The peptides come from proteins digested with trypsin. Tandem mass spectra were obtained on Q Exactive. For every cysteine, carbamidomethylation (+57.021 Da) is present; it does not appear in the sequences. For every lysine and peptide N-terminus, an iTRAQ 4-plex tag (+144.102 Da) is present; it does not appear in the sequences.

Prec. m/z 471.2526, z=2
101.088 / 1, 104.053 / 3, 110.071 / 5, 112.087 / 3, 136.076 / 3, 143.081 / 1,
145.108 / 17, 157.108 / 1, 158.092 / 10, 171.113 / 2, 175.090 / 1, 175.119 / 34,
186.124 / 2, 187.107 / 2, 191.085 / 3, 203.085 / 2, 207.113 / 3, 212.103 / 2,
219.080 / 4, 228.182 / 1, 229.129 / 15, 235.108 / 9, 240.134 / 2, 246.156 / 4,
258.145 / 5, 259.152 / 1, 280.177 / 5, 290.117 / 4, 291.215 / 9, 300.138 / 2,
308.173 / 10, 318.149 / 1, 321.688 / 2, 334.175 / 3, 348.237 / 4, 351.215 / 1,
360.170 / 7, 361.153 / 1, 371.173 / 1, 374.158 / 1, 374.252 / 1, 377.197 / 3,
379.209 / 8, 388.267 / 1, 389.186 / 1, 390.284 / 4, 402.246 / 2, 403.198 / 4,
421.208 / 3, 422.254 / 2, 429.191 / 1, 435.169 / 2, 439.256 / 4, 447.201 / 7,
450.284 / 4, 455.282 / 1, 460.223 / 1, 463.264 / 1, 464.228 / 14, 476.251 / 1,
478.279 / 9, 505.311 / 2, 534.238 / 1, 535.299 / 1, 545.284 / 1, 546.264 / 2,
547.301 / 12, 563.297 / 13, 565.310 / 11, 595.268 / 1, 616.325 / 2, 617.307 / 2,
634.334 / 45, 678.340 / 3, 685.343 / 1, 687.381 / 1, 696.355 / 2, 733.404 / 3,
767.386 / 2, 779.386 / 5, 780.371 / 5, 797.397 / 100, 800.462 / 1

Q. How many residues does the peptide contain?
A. The peptide has 7 residues.

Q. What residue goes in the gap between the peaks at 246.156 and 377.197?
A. The residue matching the gap of 131.041 is methionine (M), residue mass 131.040.

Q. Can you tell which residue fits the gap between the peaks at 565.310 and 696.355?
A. The step is 131.045; methionine (M) has residue mass 131.040 and matches it.

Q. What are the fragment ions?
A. 175.119 y1 | 246.156 y2 | 377.197 y3 | 464.228 y4 | 563.297 y5 | 634.334 y6 | 308.173 b1 | 379.209 b2 | 478.279 b3 | 565.310 b4 | 696.355 b5 | 767.386 b6 | 157.108 y1-H2O | 158.092 y1-NH3 | 229.129 y2-NH3 | 360.170 y3-NH3 | 447.201 y4-NH3 | 545.284 y5-H2O | 616.325 y6-H2O | 617.307 y6-NH3 | 547.301 b4-H2O | 678.340 b5-H2O | 280.177 a1 | 351.215 a2 | 450.284 a3 | 171.113 int. AV | 175.090 int. MA-CO | 187.107 int. VS | 191.085 int. SM-CO | 203.085 int. MA | 219.080 int. SM | 240.134 int. AVS-H2O | 258.145 int. AVS | 290.117 int. SMA | 300.138 int. VSM-H2O | 318.149 int. VSM | 389.186 int. AVSM | 104.053 imm. M | 112.087 imm. R-NH3 | 136.076 imm. Y | 145.108 intact tag

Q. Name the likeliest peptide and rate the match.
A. YAVSMAR
Match probability: 99%

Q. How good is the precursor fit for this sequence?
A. The m/z calculates to 471.2534, so the error is -1.7 ppm.

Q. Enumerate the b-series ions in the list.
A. b1, b2, b3, b4, b5 and b6.

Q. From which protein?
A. Plastin-3 (Pls3, Q99K51), residues 588 to 594.